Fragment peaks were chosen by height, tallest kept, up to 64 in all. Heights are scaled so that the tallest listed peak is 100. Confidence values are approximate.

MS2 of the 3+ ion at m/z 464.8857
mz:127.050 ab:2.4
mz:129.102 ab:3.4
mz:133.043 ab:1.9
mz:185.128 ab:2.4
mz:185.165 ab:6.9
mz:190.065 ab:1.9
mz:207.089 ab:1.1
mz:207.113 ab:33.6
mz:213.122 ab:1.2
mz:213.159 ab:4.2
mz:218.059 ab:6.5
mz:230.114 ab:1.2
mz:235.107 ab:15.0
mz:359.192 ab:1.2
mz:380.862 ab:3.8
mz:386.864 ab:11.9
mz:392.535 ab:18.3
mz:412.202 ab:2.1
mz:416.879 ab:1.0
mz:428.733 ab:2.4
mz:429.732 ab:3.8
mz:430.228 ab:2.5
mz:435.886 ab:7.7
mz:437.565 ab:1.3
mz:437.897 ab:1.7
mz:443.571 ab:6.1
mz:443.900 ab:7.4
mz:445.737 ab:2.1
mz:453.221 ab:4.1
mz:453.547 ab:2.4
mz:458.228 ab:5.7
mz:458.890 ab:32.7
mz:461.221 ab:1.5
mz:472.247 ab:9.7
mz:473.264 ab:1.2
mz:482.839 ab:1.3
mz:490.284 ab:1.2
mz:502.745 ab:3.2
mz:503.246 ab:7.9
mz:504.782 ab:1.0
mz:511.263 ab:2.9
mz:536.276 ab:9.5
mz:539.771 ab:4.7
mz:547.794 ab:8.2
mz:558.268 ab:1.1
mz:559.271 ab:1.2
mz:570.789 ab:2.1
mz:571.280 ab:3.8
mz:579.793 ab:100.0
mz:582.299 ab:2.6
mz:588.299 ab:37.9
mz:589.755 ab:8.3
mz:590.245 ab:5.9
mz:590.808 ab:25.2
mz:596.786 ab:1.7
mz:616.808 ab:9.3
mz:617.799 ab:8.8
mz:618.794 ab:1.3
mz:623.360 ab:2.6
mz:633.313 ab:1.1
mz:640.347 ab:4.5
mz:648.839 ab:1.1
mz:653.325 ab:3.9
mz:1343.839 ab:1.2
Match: C(cam)GPGYQQSRSPR - 90%
Precursor mass error: -0.8 ppm
Order taken from the database: Q6-R12
Ion assignments: 579.793 y_10-NH3^2; 588.299 y_10^2; 392.535 y_10^3; 616.808 y_11^2; 218.059 b_2; 539.771 y_9^2; 429.732 y_7^2; 502.745 y_8-NH3^2; 511.263 y_8^2; 133.043 a_1; 190.065 a_2

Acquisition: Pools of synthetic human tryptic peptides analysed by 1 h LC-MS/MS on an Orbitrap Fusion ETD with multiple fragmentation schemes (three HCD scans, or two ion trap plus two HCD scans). Conditions of this sample: run type: standard. Tandem mass spectra were obtained by HCD. Material: synthetic peptides.